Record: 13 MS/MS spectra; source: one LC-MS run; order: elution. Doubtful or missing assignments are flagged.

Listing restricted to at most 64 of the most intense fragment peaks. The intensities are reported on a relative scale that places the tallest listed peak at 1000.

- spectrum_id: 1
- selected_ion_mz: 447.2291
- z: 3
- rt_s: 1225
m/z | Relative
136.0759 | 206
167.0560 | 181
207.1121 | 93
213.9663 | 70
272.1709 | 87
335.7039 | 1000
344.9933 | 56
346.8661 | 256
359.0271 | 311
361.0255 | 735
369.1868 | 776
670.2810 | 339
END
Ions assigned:
272.17: y(2)
335.70: y(5)++
346.87: y(8)+++
670.28: b(6)
369.19: int DPR
ID: EGDPRDERIPR
Match confidence: weak
Next best: none

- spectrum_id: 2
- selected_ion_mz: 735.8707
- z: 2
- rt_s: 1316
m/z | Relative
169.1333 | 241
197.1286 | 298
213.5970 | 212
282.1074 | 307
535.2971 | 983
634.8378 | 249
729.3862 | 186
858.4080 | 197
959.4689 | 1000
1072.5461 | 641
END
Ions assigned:
535.30: y(5)
729.39: y(7)
858.41: y(8)
959.47: y(9)
1072.55: y(10)
634.84: y(12)++
282.11: b(3)-H2O
169.13: int PV-CO
197.13: int PV
ID: DSPVLTEGHPGPHK
Match confidence: strong
Next best: none
Molecular formula: C64H99N19O21
Precursor error: +0.4 ppm

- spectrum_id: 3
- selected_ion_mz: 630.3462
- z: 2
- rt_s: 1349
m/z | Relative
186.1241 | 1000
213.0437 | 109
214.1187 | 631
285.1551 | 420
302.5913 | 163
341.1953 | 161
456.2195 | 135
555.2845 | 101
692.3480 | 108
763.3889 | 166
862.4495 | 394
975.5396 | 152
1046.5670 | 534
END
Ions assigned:
341.20: y(3)
456.22: y(4)
555.28: y(5)
692.35: y(6)
763.39: y(7)
862.45: y(8)
975.54: y(9)
1046.57: y(10)
214.12: b(2)
285.16: b(3)
186.12: a(2)
ID: NVAIVAHVDHGK
Match confidence: very strong
Next best: none
Molecular formula: C55H90N18O16
Precursor error: -0.3 ppm

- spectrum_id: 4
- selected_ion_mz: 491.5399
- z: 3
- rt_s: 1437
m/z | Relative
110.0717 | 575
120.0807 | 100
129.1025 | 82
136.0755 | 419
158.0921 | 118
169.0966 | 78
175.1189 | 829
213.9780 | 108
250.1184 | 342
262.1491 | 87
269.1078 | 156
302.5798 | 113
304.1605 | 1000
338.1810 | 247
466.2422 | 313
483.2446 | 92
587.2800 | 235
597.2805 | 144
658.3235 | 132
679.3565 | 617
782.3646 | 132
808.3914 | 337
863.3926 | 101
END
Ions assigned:
175.12: y(1)
338.18: y(2)
466.24: y(3)
597.28: y(4)
782.36: y(6)
158.09: y(1)-NH3
250.12: a(2)
110.07: immonium H
136.08: immonium Y
ID: NYM[+15.9949]HEGQMQYR
Match confidence: very strong
Next best: none
Molecular formula: C61H89N19O20S2
Precursor error: +0.4 ppm

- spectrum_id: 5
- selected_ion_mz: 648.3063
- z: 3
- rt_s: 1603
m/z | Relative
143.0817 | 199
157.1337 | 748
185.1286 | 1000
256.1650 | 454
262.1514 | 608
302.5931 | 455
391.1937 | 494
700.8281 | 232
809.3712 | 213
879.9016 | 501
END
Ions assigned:
262.15: y(2)
391.19: y(3)
700.83: y(13)++
879.90: y(17)++
185.13: b(2)
256.17: b(3)
157.13: a(2)
143.08: int AA
ID: LAAAESPAAGTERPDDESR
Match confidence: strong
Next best: none
Molecular formula: C78H127N25O33
Precursor error: -3.0 ppm

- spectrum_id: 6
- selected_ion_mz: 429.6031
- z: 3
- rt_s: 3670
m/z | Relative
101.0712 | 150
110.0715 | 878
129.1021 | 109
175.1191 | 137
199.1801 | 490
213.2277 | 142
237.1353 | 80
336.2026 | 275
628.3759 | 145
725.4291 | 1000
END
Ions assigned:
175.12: y(1)
628.38: y(6)
725.43: y(7)
199.18: a(2)
237.14: int VH
336.20: int VVH
110.07: immonium H
ID: ILVVHPPTLAAR
Match confidence: strong
Next best: none
Molecular formula: C60H103N17O14
Precursor error: +0.3 ppm

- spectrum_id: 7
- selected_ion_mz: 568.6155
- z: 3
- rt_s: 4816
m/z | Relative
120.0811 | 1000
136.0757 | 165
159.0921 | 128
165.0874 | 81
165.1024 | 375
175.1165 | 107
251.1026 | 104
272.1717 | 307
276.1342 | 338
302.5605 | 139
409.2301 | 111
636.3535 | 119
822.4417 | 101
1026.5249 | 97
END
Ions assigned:
175.12: y(1)
272.17: y(2)
409.23: y(3)
636.35: y(5)
822.44: y(6)
1026.52: y(8)
276.13: b(2)
120.08: immonium F
159.09: immonium W
ID: FQVDSTGFWQVHPR
Match confidence: very strong
Next best: none
Molecular formula: C79H110N22O21
Precursor error: +1.8 ppm

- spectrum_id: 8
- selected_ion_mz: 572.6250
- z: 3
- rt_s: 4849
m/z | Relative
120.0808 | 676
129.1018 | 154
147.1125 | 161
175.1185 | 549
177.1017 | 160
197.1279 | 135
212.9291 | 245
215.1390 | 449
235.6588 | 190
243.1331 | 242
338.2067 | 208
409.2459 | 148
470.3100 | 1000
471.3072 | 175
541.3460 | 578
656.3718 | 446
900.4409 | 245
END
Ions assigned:
175.12: y(1)
470.31: y(4)
235.66: y(4)++
541.35: y(5)
656.37: y(6)
900.44: y(8)
243.13: b(2)
338.21: b(3)-H2O
409.25: b(4)-H2O
215.14: a(2)
197.13: int PV
120.08: immonium F
ID: ELLAGQGFDEDAPVVR
Match confidence: strong
Next best: none
Molecular formula: C75H118N20O26
Precursor error: +0.3 ppm

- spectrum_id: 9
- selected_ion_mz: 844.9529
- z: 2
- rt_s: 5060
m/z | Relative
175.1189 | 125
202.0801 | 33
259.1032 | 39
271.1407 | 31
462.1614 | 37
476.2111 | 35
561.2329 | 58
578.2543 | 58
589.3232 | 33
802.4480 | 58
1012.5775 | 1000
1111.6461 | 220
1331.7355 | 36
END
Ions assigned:
175.12: y(1)
589.32: y(5)
802.45: y(8)
1012.58: y(10)
1111.65: y(11)
1331.74: y(13)
271.14: b(3)
578.25: b(6)
561.23: b(6)-NH3
202.08: int NS
259.10: int NSG
ID: GVNSGYVPLGGVVISDR
Match confidence: strong
Next best: none
Molecular formula: C74H121N21O24
Precursor error: +1.1 ppm

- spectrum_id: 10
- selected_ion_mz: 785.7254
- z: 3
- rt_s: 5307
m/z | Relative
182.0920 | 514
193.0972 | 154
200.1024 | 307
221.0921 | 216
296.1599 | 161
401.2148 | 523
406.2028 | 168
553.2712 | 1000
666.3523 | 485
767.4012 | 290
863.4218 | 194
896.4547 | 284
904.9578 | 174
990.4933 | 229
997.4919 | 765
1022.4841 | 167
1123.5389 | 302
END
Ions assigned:
406.20: y(4)
553.27: y(5)
666.35: y(6)
767.40: y(7)
997.49: y(9)
904.96: y(16)++
200.10: b(2)
182.09: b(2)-H2O
296.16: b(3)-NH3
ID: QALSM[+15.9949]AINRDEITETIFSGSR
Match confidence: strong
Next best: none
Molecular formula: C98H163N29O36S
Precursor error: +0.3 ppm

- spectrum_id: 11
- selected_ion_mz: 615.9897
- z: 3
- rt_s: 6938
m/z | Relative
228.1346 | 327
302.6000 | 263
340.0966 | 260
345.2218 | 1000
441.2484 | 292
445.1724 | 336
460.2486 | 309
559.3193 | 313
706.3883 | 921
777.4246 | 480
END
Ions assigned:
345.22: y(3)
460.25: y(4)
559.32: y(5)
706.39: y(6)
777.42: y(7)
228.13: b(2)
441.25: b(4)
445.17: int PSME
ID: VQNVLPSMEAAFVDIGR
Match confidence: strong
Next best: none
Molecular formula: C81H132N22O25S
Precursor error: +1.0 ppm

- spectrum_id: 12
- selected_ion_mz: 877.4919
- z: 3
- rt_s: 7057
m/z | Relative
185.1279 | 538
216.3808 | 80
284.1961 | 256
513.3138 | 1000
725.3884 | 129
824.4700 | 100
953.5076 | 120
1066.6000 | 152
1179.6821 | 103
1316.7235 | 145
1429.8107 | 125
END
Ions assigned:
513.31: y(5)
725.39: y(7)
824.47: y(8)
953.51: y(9)
1066.60: y(10)
1179.68: y(11)
1316.72: y(12)
1429.81: y(13)
185.13: b(2)
284.20: b(3)
ID: AIVYTEIGSPAVLHLIEVPDPVAAR
Match confidence: strong
Next best: none
Molecular formula: C121H196N30O35
Precursor error: +2.3 ppm

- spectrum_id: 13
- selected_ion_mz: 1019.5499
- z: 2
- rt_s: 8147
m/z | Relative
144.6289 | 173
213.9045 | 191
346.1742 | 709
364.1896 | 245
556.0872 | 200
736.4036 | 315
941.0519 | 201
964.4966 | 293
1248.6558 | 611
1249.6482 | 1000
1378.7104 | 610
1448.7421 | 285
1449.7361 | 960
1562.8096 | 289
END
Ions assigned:
736.40: y(6)
964.50: y(8)
1248.66: y(12)
1448.74: y(14)
364.19: b(3)
346.17: b(3)-H2O
ID: YSLLLAEGGGIIDDVIAYR
Match confidence: strong
Next best: none
Molecular formula: C93H148N22O29
Precursor error: +3.4 ppm

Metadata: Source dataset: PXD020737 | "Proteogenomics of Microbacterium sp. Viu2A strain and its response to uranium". The sample comes from Microbacterium sp. Shotgun proteomics of the bacterium Microbacterium sp. Viu2A exposed to 10 µM uranyl nitrate versus an unexposed control. Cells were sampled 30 min, 4 h and 24 h after exposure, and proteins were identified against a database derived from the strain's complete genome. Sample conditions: strain: Viu2A. Proteins were digested with trypsin. The data come from Q Exactive HF.